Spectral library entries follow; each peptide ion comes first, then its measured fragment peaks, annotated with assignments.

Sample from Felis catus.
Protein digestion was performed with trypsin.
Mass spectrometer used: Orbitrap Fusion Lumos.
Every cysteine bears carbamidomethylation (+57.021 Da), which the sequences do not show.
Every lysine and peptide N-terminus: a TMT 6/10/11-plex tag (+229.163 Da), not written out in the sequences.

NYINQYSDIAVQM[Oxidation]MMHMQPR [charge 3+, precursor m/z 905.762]
BEGIN PEAKS
mass = 101.071 rel_int = 15 ann = imm. Q
mass = 110.071 rel_int = 63 ann = imm. H
mass = 120.080 rel_int = 29
mass = 136.075 rel_int = 53 ann = imm. Y
mass = 175.118 rel_int = 29 ann = y1
mass = 185.091 rel_int = 11
mass = 228.134 rel_int = 12
mass = 230.170 rel_int = 58 ann = intact tag
mass = 248.180 rel_int = 21
mass = 255.145 rel_int = 16 ann = y2-17
mass = 272.171 rel_int = 25 ann = y2
mass = 288.301 rel_int = 10
mass = 349.242 rel_int = 13
mass = 376.275 rel_int = 35
mass = 377.239 rel_int = 17
mass = 397.146 rel_int = 18
mass = 400.229 rel_int = 15 ann = y3
mass = 431.734 rel_int = 17
mass = 446.271 rel_int = 41
mass = 450.910 rel_int = 11
mass = 507.275 rel_int = 52 ann = b2
mass = 513.261 rel_int = 13 ann = y4-18
mass = 531.271 rel_int = 29 ann = y4
mass = 591.331 rel_int = 26
mass = 620.358 rel_int = 54 ann = b3
mass = 648.353 rel_int = 21
mass = 668.328 rel_int = 32 ann = y5
mass = 670.838 rel_int = 13
mass = 677.851 rel_int = 24
mass = 689.420 rel_int = 15
mass = 698.401 rel_int = 13
mass = 720.414 rel_int = 27
mass = 733.446 rel_int = 14
mass = 734.403 rel_int = 37 ann = b4
mass = 761.437 rel_int = 36
mass = 776.449 rel_int = 14
mass = 799.367 rel_int = 23 ann = y6
mass = 823.428 rel_int = 15
mass = 844.474 rel_int = 36
mass = 848.472 rel_int = 31
mass = 862.460 rel_int = 100 ann = b5
mass = 865.391 rel_int = 12
mass = 877.495 rel_int = 28
mass = 887.488 rel_int = 19
mass = 908.473 rel_int = 19
mass = 930.408 rel_int = 24 ann = y7
mass = 1009.146 rel_int = 13
mass = 1013.444 rel_int = 39 ann = y8-64
mass = 1022.563 rel_int = 13
mass = 1025.521 rel_int = 25 ann = b6
mass = 1101.530 rel_int = 18
mass = 1111.524 rel_int = 27
mass = 1141.505 rel_int = 65 ann = y9-64
mass = 1227.581 rel_int = 73 ann = b8
mass = 1240.570 rel_int = 34 ann = y10-64
mass = 1296.653 rel_int = 32
mass = 1297.658 rel_int = 55
mass = 1311.609 rel_int = 28 ann = y11-64
mass = 1340.667 rel_int = 14 ann = b9
mass = 1411.701 rel_int = 13 ann = b10
mass = 1469.716 rel_int = 14
mass = 1527.212 rel_int = 13
mass = 1555.695 rel_int = 14
mass = 1556.713 rel_int = 15
END PEAKS
Conf.: 95%

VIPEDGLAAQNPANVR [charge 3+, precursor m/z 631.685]
BEGIN PEAKS
mass = 101.070 rel_int = 4 ann = imm. Q
mass = 110.071 rel_int = 6
mass = 120.080 rel_int = 3
mass = 143.081 rel_int = 4 ann = int. AA
mass = 175.118 rel_int = 10 ann = y1
mass = 178.239 rel_int = 7
mass = 185.128 rel_int = 3 ann = int. LA
mass = 185.164 rel_int = 3
mass = 200.102 rel_int = 4 ann = int. AQ
mass = 226.081 rel_int = 3
mass = 230.169 rel_int = 15 ann = intact tag
mass = 243.108 rel_int = 5 ann = int. QN
mass = 248.180 rel_int = 3
mass = 258.155 rel_int = 5
mass = 271.140 rel_int = 3 ann = int. AAQ
mass = 278.662 rel_int = 4 ann = y5^2+
mass = 283.139 rel_int = 5 ann = int. NPA
mass = 301.243 rel_int = 3 ann = a1
mass = 318.658 rel_int = 3
mass = 319.160 rel_int = 3
mass = 329.238 rel_int = 16 ann = b1
mass = 334.711 rel_int = 3
mass = 342.128 rel_int = 8 ann = int. PED
mass = 371.202 rel_int = 3 ann = y3-17
mass = 376.275 rel_int = 10
mass = 388.229 rel_int = 4 ann = y3
mass = 392.226 rel_int = 4
mass = 399.147 rel_int = 3 ann = int. PEDG
mass = 414.326 rel_int = 3 ann = a2
mass = 420.735 rel_int = 11
mass = 442.321 rel_int = 54 ann = b2
mass = 459.267 rel_int = 4 ann = y4
mass = 466.228 rel_int = 4
mass = 477.277 rel_int = 5
mass = 529.356 rel_int = 3
mass = 539.291 rel_int = 4 ann = y5-17
mass = 556.318 rel_int = 46 ann = y5
mass = 599.852 rel_int = 23
mass = 600.395 rel_int = 3
mass = 601.336 rel_int = 3
mass = 603.402 rel_int = 3
mass = 668.415 rel_int = 9 ann = b4
mass = 670.360 rel_int = 33 ann = y6
mass = 744.425 rel_int = 5
mass = 748.405 rel_int = 3
mass = 780.411 rel_int = 3
mass = 781.393 rel_int = 7 ann = y7-17
mass = 783.442 rel_int = 15 ann = b5
mass = 798.418 rel_int = 26 ann = y7
mass = 805.425 rel_int = 6
mass = 806.429 rel_int = 8
mass = 809.391 rel_int = 3
mass = 822.451 rel_int = 5 ann = b6-18
mass = 840.463 rel_int = 100 ann = b6
mass = 852.431 rel_int = 3 ann = y8-17
mass = 869.455 rel_int = 30 ann = y8
mass = 923.464 rel_int = 3 ann = y9-17
mass = 925.548 rel_int = 6 ann = a7
mass = 940.493 rel_int = 23 ann = y9
mass = 941.544 rel_int = 6
mass = 953.547 rel_int = 19 ann = b7
mass = 1002.554 rel_int = 3
mass = 1024.586 rel_int = 8 ann = b8
mass = 1095.615 rel_int = 4 ann = b9
END PEAKS
Conf.: 99%

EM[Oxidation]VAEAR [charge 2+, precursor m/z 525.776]
BEGIN PEAKS
mass = 158.092 rel_int = 1 ann = y1-17
mass = 175.118 rel_int = 3 ann = y1
mass = 229.129 rel_int = 1 ann = y2-17
mass = 230.170 rel_int = 3 ann = intact tag
mass = 246.155 rel_int = 12 ann = y2
mass = 331.217 rel_int = 2 ann = a1
mass = 359.212 rel_int = 2 ann = b1
mass = 371.203 rel_int = 1
mass = 376.275 rel_int = 1
mass = 430.216 rel_int = 1
mass = 438.265 rel_int = 1
mass = 444.254 rel_int = 2
mass = 450.758 rel_int = 3
mass = 463.307 rel_int = 4
mass = 472.754 rel_int = 1
mass = 480.264 rel_int = 2
mass = 487.307 rel_int = 4
mass = 493.776 rel_int = 100 ann = precursor-64^2+
mass = 518.264 rel_int = 3
mass = 541.317 rel_int = 2 ann = b3-64
mass = 562.375 rel_int = 1
mass = 605.315 rel_int = 1 ann = b3
mass = 612.354 rel_int = 3 ann = b4-64
mass = 628.340 rel_int = 2 ann = y6-64
mass = 676.351 rel_int = 1 ann = b4
mass = 713.401 rel_int = 1
mass = 741.396 rel_int = 11 ann = b5-64
mass = 757.381 rel_int = 1
mass = 805.394 rel_int = 5 ann = b5
mass = 812.432 rel_int = 2 ann = b6-64
mass = 828.419 rel_int = 1
mass = 829.416 rel_int = 6
mass = 832.425 rel_int = 1
mass = 893.412 rel_int = 1
END PEAKS
Conf.: 99%